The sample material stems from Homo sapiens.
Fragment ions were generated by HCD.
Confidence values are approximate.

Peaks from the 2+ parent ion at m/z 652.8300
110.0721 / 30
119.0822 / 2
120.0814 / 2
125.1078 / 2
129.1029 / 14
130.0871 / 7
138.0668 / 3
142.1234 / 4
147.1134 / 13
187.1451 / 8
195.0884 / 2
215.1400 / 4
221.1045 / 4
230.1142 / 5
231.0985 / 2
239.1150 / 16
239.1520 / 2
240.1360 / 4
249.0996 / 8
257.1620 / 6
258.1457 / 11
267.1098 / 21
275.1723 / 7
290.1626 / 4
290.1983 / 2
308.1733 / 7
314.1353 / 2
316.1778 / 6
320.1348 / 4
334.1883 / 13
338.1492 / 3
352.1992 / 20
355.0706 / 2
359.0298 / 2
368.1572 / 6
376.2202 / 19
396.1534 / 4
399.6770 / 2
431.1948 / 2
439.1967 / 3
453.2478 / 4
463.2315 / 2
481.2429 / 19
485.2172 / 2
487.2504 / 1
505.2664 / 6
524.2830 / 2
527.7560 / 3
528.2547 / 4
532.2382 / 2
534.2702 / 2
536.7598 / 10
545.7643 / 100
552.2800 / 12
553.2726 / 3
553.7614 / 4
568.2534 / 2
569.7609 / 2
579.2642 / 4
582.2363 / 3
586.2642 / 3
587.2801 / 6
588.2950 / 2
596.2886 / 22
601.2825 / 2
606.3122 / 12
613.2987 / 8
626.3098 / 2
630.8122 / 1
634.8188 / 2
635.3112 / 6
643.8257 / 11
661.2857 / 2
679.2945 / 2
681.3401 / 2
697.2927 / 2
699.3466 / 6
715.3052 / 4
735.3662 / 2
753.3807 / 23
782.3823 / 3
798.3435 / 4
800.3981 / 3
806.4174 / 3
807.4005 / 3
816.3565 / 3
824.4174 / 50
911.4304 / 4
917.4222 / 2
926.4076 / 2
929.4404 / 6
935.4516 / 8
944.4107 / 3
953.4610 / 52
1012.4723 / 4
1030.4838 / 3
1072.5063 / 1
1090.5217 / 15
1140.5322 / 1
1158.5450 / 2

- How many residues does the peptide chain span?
  It contains 11 residues.

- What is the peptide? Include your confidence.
  LTHEAFTETQK
Assignment confidence: 99%

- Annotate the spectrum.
  110.07 imm. H | 120.08 imm. F | 129.10 y1-H2O | 130.09 y1-NH3 | 147.11 y1 | 187.15 a2 | 215.14 b2 | 221.10 int(TH-H2O) | 230.11 int(TQ) | 231.10 int(TE) | 239.12 int(TH) | 249.10 int(HE-H2O) | 257.16 y2-H2O | 258.15 y2-NH3 | 267.11 int(HE) | 275.17 y2 | 320.13 int(HEA-H2O) | 334.19 b3-H2O | 338.15 int(HEA) | 352.20 b3 | 368.16 int(THE) | 376.22 y3 | 439.20 int(THEA) | 453.25 a4 | 463.23 b4-H2O | 481.24 b4 | 485.22 int(HEAF) | 487.25 y4-H2O | 505.27 y4 | 524.28 a5 | 534.27 b5-H2O | 536.76 y9-H2O++ | 545.76 y9++ | 552.28 b5 | 587.28 y10-H2O++ | 596.29 y10++ | 606.31 y5 | 643.83 precursor-H2O++ | 681.34 b6-H2O | 699.35 b6 | 735.37 y6-H2O | 753.38 y6 | 782.38 b7-H2O | 800.40 b7 | 824.42 y7 | 911.43 b8-H2O | 929.44 b8 | 935.45 y8-H2O | 953.46 y8 | 1012.47 b9-H2O | 1030.48 b9 | 1072.51 y9-H2O | 1090.52 y9 | 1140.53 b10-H2O | 1158.55 b10

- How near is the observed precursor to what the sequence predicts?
  Using the theoretical m/z of 652.8277, one obtains an error of +3.5 ppm.

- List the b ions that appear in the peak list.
  b2, b3, b4, b5, b6, b7, b8, b9 and b10.

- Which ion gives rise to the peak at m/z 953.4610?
  Ion: y8. m/z: 953.4610. Corresponds to the last 8 residues (EAFTETQK), charge 1+.

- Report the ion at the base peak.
  That's y9++ at m/z 545.7643, in other words the last 9 residues (HEAFTETQK), charge 2+.